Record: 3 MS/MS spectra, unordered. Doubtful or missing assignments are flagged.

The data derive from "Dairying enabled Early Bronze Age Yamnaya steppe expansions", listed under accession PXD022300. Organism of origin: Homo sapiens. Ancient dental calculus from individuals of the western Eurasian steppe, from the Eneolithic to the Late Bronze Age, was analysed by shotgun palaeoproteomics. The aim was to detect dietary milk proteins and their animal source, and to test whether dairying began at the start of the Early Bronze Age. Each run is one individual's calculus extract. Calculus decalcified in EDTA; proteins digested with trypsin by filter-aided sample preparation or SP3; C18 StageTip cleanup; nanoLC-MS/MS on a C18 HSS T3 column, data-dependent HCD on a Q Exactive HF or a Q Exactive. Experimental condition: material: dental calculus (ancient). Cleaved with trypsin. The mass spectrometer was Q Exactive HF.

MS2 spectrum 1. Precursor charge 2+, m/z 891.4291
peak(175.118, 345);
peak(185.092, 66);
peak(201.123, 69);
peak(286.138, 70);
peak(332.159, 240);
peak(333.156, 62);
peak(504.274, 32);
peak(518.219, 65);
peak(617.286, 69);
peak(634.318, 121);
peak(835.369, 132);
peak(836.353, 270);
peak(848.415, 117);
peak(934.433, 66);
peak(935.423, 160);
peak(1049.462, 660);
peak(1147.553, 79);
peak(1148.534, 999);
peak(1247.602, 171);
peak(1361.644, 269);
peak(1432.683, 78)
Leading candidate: TTFANVVNVC[Carbamidomethyl]GN[Deamidated]Q[Deamidated]SIR, probability 0.50; TTFANVVN[Deamidated]VC[Carbamidomethyl]GNQ[Deamidated]SIR, probability 0.35; TTFANVVN[Deamidated]VC[Carbamidomethyl]GN[Deamidated]QSIR, probability 0.10
Source protein: Eosinophil cationic protein (RNASE3, P12724)
Species: Homo sapiens
Fragment ions under the best match:
m/z 175.118: y1
m/z 185.092: b2-H2O
m/z 201.123: internal-SI
m/z 332.159: b3-H2O
m/z 333.156: internal-FAN
m/z 504.274: y4
m/z 518.219: b5-NH3
m/z 617.286: b6-NH3
m/z 634.318: b6
m/z 836.353: y7
m/z 935.423: y8
m/z 1049.462: y9
m/z 1148.534: y10
m/z 1247.602: y11
m/z 1361.644: y12
m/z 1432.683: y13

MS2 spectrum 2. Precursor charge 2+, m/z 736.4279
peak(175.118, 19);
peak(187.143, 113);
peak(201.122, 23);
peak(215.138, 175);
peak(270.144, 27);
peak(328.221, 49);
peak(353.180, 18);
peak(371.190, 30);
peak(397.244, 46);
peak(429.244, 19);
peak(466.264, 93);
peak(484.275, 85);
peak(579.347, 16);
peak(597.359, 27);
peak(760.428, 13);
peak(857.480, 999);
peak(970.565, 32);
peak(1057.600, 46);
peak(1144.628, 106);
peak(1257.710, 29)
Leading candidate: no reliable match

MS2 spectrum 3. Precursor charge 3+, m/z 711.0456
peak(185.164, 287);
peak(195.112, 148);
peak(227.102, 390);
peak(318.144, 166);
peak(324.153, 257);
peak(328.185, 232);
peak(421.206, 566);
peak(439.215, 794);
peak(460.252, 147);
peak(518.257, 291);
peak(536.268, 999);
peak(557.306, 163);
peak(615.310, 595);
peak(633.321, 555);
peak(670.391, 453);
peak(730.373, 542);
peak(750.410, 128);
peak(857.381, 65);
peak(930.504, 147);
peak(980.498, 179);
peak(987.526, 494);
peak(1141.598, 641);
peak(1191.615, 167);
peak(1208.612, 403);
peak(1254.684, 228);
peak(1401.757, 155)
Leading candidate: IPPPPPAPYGPGIFPPPPPQ[Deamidated]P, probability 0.85
Calculated monoisotopic mass: 2130.1190 Da
Matched intensity: 84%
Cleavages seen: 9 of 20
Source protein: Submaxillary gland androgen-regulated protein 3B (SMR3B, P02814)
Species: Homo sapiens
Stretches of unproven order: I1-A7, P8-Y9, P11-G12, P18-P21
Fragment ions:
m/z 195.112: internal-PP
m/z 227.102: y2-H2O
m/z 318.144: internal-PYG
m/z 324.153: y3-H2O
m/z 421.206: y4-H2O
m/z 439.215: y4
m/z 460.252: internal-PPPPA
m/z 518.257: internal-PPPPQ[Deamidated]
m/z 536.268: y5
m/z 557.306: internal-PPPPPA
m/z 615.310: internal-PPPPPQ[Deamidated]
m/z 633.321: y6
m/z 670.391: b7
m/z 730.373: y7
m/z 930.504: b9
m/z 987.526: b10
m/z 1141.598: b12
m/z 1254.684: b13
m/z 1401.757: b14